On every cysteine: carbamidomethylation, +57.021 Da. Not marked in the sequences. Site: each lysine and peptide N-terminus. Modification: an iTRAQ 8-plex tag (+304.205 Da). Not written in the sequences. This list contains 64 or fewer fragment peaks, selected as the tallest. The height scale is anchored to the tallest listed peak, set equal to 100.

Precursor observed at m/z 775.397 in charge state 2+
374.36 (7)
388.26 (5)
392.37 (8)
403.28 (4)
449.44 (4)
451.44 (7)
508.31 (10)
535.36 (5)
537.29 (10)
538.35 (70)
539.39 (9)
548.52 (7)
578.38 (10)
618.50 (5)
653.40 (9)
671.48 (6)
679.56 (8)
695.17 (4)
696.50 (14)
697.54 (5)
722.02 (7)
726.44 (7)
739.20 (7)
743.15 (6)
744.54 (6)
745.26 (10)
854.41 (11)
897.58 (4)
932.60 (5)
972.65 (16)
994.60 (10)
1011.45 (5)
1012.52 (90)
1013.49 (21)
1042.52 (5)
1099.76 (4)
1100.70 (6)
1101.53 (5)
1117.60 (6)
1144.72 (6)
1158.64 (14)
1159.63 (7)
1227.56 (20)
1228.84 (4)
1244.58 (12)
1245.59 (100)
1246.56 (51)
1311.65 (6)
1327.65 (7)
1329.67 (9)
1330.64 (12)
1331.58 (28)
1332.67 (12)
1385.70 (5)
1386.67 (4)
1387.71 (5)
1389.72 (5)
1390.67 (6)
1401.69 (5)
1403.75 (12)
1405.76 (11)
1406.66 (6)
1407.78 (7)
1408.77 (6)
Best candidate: SGETW[Dioxidation]DSK
Conf.: 90%
PTMs: dioxidation on W5
Monoisotopic mass: 1548.7881 Da
Bonds covered: 7 of 7
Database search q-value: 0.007
Order taken from the database: none
Peaks accounted for:
392.37 → b1
449.44 → b2
451.44 → y1
538.35 → y2
539.39 → y2+i
578.38 → b3
653.40 → y3
679.56 → b4
854.41 → y4-NH3
897.58 → b5
972.65 → y5
994.60 → b6-H2O
1012.52 → b6
1013.49 → b6+i
1158.64 → y7
1159.63 → y7+i

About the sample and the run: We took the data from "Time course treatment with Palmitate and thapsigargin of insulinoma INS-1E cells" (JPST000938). The sample derives from Rattus rattus. Conditions of this sample: material: INS-1E insulinoma cells; strain: INS-1E. The digest was prepared with trypsin. How were the spectra acquired? On LTQ Orbitrap Velos, using CID. Fragment m/z values are accurate only to about 0.5.